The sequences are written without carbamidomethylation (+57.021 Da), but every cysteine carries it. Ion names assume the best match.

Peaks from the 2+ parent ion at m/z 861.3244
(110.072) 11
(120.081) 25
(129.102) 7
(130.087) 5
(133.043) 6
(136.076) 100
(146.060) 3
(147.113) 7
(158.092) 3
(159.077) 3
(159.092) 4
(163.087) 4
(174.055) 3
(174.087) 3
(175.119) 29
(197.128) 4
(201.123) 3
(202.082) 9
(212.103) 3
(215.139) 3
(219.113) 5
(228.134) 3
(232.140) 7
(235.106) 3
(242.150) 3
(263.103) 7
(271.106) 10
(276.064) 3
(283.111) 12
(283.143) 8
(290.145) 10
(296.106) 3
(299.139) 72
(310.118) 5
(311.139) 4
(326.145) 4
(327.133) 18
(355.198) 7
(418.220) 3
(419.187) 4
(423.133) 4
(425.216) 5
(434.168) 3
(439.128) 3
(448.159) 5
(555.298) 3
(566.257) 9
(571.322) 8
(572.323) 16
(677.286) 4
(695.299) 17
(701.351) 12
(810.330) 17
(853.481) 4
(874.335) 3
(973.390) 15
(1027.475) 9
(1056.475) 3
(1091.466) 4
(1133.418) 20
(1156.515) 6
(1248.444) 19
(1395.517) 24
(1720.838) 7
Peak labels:
y1 +R: 175.119
y2 +D: 290.145
y3 +E: 419.187
y4 +F: 566.257
y5 +E: 695.299
y6 +D: 810.330
y7 +Y: 973.390
y8 +C: 1133.418
y9 +D: 1248.444
y10 +F: 1395.517
b2 +YY: 327.133
y1-NH3: 158.092
y5-H2O: 677.286
a2: 299.139
internal-FD-CO: 235.106
internal-FD: 263.103
internal-DC: 276.064
internal-YF-CO: 283.143
internal-YF: 311.139
internal-FDC: 423.133
internal-DCY: 439.128
Imm-F: 120.081
Imm-C(cam): 133.043
Imm-Y: 136.076
Potential peptides:
#1 YYFDCYDEFEDR [0.99]
PTMs: only the fixed ones | Theoretical neutral mass: 1720.6352 Da | Protein: Uncharacterized protein LOC118280646 isoform X1 (LOC118280646, A0A9R0DXE5) | Residues: 323-334 | Order taken from the database: none

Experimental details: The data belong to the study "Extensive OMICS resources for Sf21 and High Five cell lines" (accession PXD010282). The study's record names Spodoptera frugiperda and Trichoplusia ni. The sample: strain: Sf21; material: cells; extract: tryptic peptides, high pH reversed-phase prefractionated; method: MaxQuant Andromeda peak list, HCD FTMS. Proteins were digested with trypsin. Fragment m/z values are singly charged equivalents where a charge could be assigned, and as recorded otherwise.